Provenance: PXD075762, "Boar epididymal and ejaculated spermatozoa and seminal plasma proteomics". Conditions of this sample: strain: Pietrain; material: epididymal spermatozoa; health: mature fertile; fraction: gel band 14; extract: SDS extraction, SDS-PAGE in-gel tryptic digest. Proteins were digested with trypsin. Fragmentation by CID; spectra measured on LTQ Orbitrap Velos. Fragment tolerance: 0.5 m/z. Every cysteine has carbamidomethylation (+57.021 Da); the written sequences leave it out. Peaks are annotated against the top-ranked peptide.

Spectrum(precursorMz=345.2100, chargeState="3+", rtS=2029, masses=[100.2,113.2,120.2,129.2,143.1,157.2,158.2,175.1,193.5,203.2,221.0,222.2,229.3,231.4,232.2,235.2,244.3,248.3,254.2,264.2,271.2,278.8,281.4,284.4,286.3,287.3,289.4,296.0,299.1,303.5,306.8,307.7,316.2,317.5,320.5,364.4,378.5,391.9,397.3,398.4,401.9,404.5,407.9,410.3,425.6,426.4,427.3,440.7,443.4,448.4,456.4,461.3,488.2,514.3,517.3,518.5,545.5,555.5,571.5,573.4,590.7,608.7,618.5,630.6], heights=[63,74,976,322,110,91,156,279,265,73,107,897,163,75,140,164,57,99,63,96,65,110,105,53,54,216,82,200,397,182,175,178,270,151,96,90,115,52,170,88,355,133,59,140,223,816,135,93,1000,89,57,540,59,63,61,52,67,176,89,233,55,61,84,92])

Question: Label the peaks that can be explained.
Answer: 120.2 is Imm-F | 157.2 is y(1)-H2O or b(3)^2 | 175.1 is y(1) | 231.4 is y(5)^2 | 232.2 is y(2) | 287.3 is b(5)^2 | 401.9 is b(8)^2 | 426.4 is b(4) | 427.3 is b(4) M+1 | 461.3 is y(5) | 555.5 is b(5)-H2O | 573.4 is b(5)

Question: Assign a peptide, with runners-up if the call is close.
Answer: KIAIFGATGR (near certain)